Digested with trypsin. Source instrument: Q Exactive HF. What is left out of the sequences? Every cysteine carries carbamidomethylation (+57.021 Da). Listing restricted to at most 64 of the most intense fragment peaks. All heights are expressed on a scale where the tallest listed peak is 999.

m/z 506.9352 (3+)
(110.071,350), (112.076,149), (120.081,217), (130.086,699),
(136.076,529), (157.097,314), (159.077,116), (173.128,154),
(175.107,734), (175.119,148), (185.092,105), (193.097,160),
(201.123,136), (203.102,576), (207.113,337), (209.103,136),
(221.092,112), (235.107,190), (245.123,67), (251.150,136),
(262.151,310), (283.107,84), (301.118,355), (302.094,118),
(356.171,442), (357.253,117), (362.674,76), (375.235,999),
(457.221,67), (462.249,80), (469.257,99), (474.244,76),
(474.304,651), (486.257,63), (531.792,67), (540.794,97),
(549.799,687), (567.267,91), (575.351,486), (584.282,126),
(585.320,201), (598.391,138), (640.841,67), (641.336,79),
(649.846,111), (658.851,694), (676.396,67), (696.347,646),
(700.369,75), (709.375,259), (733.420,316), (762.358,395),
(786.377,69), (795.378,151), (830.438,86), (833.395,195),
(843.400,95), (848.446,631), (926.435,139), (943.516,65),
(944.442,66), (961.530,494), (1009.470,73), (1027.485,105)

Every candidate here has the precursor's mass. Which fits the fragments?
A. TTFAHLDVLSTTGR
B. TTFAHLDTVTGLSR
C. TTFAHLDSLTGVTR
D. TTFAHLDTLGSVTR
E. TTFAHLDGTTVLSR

TTFAHLDGTTVLSR, option E.

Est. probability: 0.99
Peak assignments:
110.071,imm. H
120.081,imm. F
159.077,int. GT
173.128,int. TV-CO
175.107,a2
175.119,y1
185.092,b2-H2O
201.123,int. TV
203.102,b2
209.103,int. AH
245.123,y2-NH3
251.150,int. HL
262.151,y2
356.171,int. FAH
375.235,y3
457.221,int. TFAH
469.257,int. FAHL
474.304,y4
540.794,y10-H2O(2+)
549.799,y10(2+)
575.351,y5
585.320,y11(2+)
649.846,y12-H2O(2+)
658.851,y12(2+)
676.396,y6
700.369,y13-H2O(2+)
709.375,y13(2+)
733.420,y7
786.377,b7
830.438,y8-H2O
843.400,b8
848.446,y8
926.435,b9-H2O
943.516,y9-H2O
944.442,b9
961.530,y9
1027.485,b10-H2O